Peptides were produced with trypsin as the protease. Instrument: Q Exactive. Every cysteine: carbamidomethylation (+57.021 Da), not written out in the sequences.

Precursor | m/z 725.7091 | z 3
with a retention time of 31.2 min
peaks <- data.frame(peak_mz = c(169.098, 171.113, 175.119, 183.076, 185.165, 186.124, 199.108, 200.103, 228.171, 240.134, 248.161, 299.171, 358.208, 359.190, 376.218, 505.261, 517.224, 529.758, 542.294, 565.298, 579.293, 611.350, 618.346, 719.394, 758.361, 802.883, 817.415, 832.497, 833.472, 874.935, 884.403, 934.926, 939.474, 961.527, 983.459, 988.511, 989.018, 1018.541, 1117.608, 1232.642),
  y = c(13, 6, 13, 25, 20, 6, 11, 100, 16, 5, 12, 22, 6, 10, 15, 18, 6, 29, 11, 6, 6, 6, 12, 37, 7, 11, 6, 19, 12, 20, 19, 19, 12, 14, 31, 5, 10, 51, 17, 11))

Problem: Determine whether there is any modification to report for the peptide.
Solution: No.

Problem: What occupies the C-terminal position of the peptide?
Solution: The residue is lysine (K).

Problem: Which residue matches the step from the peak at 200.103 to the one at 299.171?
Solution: The spacing of 99.068 matches valine (V), whose residue mass is 99.068.

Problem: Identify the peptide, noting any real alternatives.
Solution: AQVKDSEGKDVGEITLEQTK
Estimated confidence: 0.99

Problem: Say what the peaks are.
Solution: 183.076 b2-NH3, 186.124 internal-GK, 200.103 b2, 228.171 internal-VK, 248.161 y2, 299.171 b3, 358.208 y3-H2O, 359.190 y3-NH3, 376.218 y3, 505.261 y4, 529.758 b10++, 542.294 b5, 579.293 b11++, 618.346 y5, 719.394 y6, 758.361 b7, 817.415 y15++, 874.935 y16++, 961.527 y8, 988.511 y18++, 989.018 y18++ isotope, 1018.541 y9, 1117.608 y10, 1232.642 y11

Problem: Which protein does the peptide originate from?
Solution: Superoxide dismutase [Cu-Zn] (sodC, Q1D024), residues 51 to 70.

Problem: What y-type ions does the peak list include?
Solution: y2, y3, y4, y5, y6, y8, y9, y10, y11, y15, y16 and y18.